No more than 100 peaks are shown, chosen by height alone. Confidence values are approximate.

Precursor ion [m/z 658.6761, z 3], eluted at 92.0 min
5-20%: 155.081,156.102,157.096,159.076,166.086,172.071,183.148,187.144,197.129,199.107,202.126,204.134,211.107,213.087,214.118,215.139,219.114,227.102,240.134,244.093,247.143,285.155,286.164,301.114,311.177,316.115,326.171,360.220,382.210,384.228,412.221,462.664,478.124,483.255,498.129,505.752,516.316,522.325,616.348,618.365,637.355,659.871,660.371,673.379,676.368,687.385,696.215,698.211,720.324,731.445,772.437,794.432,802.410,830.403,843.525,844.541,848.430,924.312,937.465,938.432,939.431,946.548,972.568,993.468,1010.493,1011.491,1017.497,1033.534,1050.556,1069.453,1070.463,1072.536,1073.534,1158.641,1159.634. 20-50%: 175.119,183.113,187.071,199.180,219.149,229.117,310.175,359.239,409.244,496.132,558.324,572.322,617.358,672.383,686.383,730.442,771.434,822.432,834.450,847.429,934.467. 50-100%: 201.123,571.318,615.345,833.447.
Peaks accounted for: 175.119 is y1 | 359.239 is y3 | 571.318 is y5 | 286.164 is y5 2+ | 771.434 is y7 | 1017.497 is y9 | 672.383 is b6 | 1072.536 is b10 | 572.322 is y5 isotope | 772.437 is y7 isotope | 1073.534 is b10 isotope
Matches:
  VVRPGYPSTDMSIPDLAR - fairly confident, 90%
Modified residues: none
Formula: C86H140N24O27S
Monoisotopic mass: 1973.0040 Da
From protein: Lipase, putative (SPO0890, Q5LV12)
Position in protein: 48-65
Likely interfering peptide: EPEKPIGNYLFAGPTGVGK [z=3] - 204.134 is y2 | 227.102 is b2 | 360.220 is y4 | 558.324 is y6 | 615.345 is y7 | 686.383 is y8 | 833.447 is y9

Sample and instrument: The study covers Alteromonas macleodii and Ruegeria pomeroyi DSS-3. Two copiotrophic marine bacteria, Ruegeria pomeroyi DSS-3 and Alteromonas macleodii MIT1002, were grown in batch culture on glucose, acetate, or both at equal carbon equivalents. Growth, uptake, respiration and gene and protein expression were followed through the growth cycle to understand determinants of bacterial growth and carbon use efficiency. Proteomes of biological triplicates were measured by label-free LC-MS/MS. Experimental condition: strain: DSS-3; material: cells; medium: acetate. Enzymatic digestion was performed using trypsin. Instrument of acquisition: Orbitrap Fusion.